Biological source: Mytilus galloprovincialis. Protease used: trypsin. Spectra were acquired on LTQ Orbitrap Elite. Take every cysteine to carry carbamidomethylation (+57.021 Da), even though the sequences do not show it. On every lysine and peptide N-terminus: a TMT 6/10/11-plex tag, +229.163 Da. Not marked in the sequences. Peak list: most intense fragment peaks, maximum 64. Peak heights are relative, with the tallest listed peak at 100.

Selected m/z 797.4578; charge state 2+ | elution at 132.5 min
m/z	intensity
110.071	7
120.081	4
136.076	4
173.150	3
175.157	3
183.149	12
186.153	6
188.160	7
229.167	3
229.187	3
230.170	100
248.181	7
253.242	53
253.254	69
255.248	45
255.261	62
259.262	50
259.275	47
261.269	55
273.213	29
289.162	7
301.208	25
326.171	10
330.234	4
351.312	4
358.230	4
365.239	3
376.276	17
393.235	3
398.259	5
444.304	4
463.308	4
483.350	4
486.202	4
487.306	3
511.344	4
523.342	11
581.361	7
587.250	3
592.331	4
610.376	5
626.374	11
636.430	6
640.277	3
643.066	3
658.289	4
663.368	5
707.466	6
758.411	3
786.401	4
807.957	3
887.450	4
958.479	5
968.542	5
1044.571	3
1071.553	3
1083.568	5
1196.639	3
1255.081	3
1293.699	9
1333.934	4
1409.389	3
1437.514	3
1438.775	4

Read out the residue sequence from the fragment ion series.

Precursor m/z 797.4578, charge 2+, neutral mass 1592.901 Da.

y ions, from the C-terminus, starting at water plus a proton (19.018):
y1 376.276: +357.258 = K(+229.16)
y2 523.342: +147.066 = F
y3 636.430: +113.088 = L/I
y4 707.466: +71.036 = A
y6 968.542: +261.076 = a gap that could be C(+57.02) + T, or M(+15.99) + N
y7 1083.568: +115.026 = D
y8 1196.639: +113.071 = L/I
y9 1293.699: +97.060 = P
Difference between MH+ and the last y ion: 300.21 = A with the terminal +229.16

With a proton (1.007) as the starting point, the b ladder from the N-terminus reads:
b1 301.208: +300.201 = A with the terminal +229.16
b2 398.259: +97.051 = P
b3 511.344: +113.085 = L/I
b4 626.374: +115.030 = D
b5 786.401: +160.027 = C(+57.02)
b6 887.450: +101.049 = T
b7 958.479: +71.029 = A
b8 1071.553: +113.074 = L/I
MH+ minus water minus the last b ion: 504.34 = a gap that could be F + K(+229.16)

The sequence assigned to this spectrum is APIDCTALFK, and its computed mass is 1592.900 Da. The ladders do not distinguish L from I.

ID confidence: high, 99%
Annotation:
120.081 → Imm-F
230.170 → tag ion
273.213 → a1
301.208 → b1
376.276 → y1
398.259 → b2
483.350 → a3
511.344 → b3
523.342 → y2
626.374 → b4
636.430 → y3
707.466 → y4
758.411 → a5
786.401 → b5
887.450 → b6
958.479 → b7
968.542 → y6
1071.553 → b8
1083.568 → y7
1196.639 → y8
1293.699 → y9